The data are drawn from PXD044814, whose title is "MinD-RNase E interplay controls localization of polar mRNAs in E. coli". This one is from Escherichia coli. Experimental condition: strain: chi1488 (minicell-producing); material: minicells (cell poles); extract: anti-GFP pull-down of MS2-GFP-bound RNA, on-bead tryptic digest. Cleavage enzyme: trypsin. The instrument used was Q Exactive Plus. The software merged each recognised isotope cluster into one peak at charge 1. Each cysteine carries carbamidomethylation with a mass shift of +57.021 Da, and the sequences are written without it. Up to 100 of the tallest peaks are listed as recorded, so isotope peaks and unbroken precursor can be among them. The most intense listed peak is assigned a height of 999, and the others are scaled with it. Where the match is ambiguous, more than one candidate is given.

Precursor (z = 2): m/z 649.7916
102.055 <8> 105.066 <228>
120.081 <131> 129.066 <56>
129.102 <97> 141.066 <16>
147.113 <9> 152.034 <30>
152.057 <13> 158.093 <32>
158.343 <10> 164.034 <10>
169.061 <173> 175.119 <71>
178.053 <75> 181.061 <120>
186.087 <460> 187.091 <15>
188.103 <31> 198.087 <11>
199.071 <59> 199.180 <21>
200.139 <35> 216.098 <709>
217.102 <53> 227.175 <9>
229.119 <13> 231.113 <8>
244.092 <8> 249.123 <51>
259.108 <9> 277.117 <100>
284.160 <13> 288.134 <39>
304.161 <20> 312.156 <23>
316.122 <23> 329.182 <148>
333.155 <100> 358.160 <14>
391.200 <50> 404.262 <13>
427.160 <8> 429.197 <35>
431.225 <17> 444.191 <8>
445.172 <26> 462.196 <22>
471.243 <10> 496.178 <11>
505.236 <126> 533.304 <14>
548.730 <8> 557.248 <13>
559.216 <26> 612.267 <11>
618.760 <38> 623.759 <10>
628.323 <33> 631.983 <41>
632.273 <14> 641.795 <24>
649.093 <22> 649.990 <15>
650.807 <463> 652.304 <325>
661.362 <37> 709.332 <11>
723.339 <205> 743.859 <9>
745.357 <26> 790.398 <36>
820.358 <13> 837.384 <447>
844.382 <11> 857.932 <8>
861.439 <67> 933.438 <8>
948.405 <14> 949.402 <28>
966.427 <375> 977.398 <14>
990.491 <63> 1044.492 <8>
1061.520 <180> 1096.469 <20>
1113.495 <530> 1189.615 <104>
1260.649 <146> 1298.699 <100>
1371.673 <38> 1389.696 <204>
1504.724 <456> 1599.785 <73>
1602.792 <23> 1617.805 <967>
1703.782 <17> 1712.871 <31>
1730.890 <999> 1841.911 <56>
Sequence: GQFENAFNSER
Probability: 99%
Alternatives: none close
Modified residues: none; Formula: C55H79N17O20; Calculated monoisotopic mass: 1297.5687 Da; Precursor mass error: -0.1 ppm; Intensity explained: 33%; Bond coverage: 8 of 10; Protein: Periplasmic chaperone PpiD (ppiD, P0ADY1); Position in protein: 53-63; Protein's organism: Escherichia coli; Order taken from the database: G1-Q2, N8-S9
Assignments: 102.06 is imm(E); 120.08 is imm(F); 158.09 is a2; 169.06 is b2-NH3; 175.12 is y1; 186.09 is b2; 187.09 is b2 13C; 304.16 is y2; 333.16 is b3; 444.19 is b4-H2O; 445.17 is b4-NH3; 462.20 is b4; 505.24 is y4; 557.25 is y9 2+; 559.22 is b5-NH3; 652.30 is y5; 723.34 is y6; 820.36 is y7-NH3; 837.38 is y7; 949.40 is y8-NH3; 966.43 is y8; 1096.47 is y9-NH3; 1113.50 is y9